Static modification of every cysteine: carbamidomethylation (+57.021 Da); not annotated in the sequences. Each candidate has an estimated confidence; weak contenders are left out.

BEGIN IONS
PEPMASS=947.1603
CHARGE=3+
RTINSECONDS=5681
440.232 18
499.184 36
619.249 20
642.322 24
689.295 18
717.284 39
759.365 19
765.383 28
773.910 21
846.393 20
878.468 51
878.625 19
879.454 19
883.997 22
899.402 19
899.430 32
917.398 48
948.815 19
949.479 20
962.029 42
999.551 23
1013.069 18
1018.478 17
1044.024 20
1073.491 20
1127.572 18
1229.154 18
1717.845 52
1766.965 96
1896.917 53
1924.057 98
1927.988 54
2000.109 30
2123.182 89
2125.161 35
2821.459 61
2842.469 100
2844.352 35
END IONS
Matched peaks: y16 = 1766.965, y16 2+ = 883.997, y18 2+ = 962.029, y20 = 2123.182, b4 = 499.184, b6 = 717.284, b8 = 917.398, b10 = 1073.491, b8-H2O = 899.402, a6 = 689.295
Peptide call: YGYDFATVGVPGLTFNTIYLSGDKIK (60%)
Precursor neutral mass: 2838.459 Da

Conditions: The peptides come from proteins digested with trypsin. MS instrument: timsTOF HT.